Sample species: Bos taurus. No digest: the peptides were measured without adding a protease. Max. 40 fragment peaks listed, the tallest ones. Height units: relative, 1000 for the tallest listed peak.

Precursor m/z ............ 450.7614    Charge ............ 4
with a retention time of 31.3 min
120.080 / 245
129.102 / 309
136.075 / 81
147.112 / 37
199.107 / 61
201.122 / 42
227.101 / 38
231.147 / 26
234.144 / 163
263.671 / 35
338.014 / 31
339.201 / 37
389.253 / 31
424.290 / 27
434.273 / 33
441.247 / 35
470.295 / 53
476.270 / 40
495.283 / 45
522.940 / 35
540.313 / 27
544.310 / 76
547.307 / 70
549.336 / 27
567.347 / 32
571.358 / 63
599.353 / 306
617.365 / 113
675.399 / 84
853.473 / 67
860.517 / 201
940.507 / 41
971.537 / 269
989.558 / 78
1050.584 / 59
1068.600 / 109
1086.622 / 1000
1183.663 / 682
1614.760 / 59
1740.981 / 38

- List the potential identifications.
  * EVKIFPPEGKKAIESK | 99%

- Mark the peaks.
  [(147.112, "y1"), (234.144, "y2"), (476.270, "y4"), (547.307, "y5"), (675.399, "y6"), (860.517, "y8"), (989.558, "y9"), (495.283, "y9++"), (1183.663, "y11"), (470.295, "b4"), (617.365, "b5"), (940.507, "b8"), (129.102, "y1-H2O"), (1068.600, "y10-H2O"), (339.201, "b3-H2O"), (599.353, "b5-H2O"), (201.122, "a2"), (199.107, "int(PE-CO)"), (227.101, "int(PE)"), (389.253, "int(KIF)"), (540.313, "int(PEGKK)"), (120.080, "immonium F")]

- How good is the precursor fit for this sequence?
  Expected m/z 450.7621; deviation -1.5 ppm.

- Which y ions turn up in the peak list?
  y1, y2, y4, y5, y6, y8, y9 and y11.

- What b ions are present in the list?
  b4, b5 and b8.